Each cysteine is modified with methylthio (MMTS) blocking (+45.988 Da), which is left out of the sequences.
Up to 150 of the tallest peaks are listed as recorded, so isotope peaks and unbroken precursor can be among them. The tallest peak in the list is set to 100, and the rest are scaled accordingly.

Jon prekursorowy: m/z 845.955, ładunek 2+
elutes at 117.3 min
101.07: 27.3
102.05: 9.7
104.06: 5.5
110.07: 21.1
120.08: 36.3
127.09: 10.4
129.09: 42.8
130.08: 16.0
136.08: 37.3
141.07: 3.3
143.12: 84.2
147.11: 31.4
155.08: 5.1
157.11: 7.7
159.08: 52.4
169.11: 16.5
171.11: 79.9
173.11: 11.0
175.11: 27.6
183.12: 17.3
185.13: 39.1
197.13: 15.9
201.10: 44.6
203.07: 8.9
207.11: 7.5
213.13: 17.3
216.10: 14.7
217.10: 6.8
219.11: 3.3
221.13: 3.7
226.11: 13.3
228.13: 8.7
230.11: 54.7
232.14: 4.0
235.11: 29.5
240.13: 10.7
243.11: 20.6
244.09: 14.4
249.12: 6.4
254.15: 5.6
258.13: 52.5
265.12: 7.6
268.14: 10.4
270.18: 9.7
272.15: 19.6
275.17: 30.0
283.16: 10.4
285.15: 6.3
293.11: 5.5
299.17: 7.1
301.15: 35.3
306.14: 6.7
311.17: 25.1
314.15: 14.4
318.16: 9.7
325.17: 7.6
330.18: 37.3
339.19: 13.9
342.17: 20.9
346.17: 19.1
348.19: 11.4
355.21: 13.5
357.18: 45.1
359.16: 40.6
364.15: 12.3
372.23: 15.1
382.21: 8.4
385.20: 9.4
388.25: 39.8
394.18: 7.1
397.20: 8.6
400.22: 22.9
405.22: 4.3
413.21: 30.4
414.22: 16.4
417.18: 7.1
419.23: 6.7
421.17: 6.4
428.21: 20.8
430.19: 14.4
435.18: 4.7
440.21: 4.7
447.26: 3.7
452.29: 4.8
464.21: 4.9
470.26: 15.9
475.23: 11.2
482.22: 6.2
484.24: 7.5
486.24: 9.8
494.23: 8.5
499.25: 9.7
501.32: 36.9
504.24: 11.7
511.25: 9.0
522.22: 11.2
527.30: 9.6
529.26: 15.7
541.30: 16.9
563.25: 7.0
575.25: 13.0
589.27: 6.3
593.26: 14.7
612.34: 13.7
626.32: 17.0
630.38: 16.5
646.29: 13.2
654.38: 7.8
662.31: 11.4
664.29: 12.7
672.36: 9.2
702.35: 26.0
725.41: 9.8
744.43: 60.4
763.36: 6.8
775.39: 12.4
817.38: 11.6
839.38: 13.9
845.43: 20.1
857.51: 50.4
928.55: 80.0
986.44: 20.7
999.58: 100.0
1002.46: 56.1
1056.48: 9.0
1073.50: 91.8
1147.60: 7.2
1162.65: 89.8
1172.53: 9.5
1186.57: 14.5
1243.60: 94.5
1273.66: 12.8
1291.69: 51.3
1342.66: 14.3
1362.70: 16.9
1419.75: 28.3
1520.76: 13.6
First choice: AVTGAEYAAINELIQK 0.99
Modified residues: none
Calculated mass: 1689.8938 Da
Bonds covered: 12 of 15
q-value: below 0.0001
Source protein: Amine oxidase (AOC3, A0A1D5PTV1)
Location: 162-177
Stretches of unproven order: A1-V2, G4-A5, E12-L13
Interpreted peaks: 147.11 y1 | 275.17 y2 | 388.25 y3 | 630.38 y5 | 744.43 y6 | 857.51 y7 | 928.55 y8 | 999.58 y9 | 1162.65 y10 | 1291.69 y11 | 1419.75 y13 | 171.11 b2 | 400.22 b5 | 529.26 b6 | 763.36 b8 | 254.15 b3-H2O | 311.17 b4-H2O | 382.21 b5-H2O | 511.25 b6-H2O | 143.12 a2 | 372.23 a5 | 230.11 internal TGA | 299.17 internal AIN | 306.14 internal YAA | 359.16 internal TGAE | 364.15 internal AEY | 421.17 internal GAEY | 428.21 internal AINE | 435.18 internal AEYA | 101.07 Q immonium | 136.08 Y immonium

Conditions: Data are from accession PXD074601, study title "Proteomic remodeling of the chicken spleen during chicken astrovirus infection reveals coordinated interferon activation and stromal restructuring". Sample: Gallus gallus. Enzymatic digestion was performed using trypsin. Measured on Q Exactive.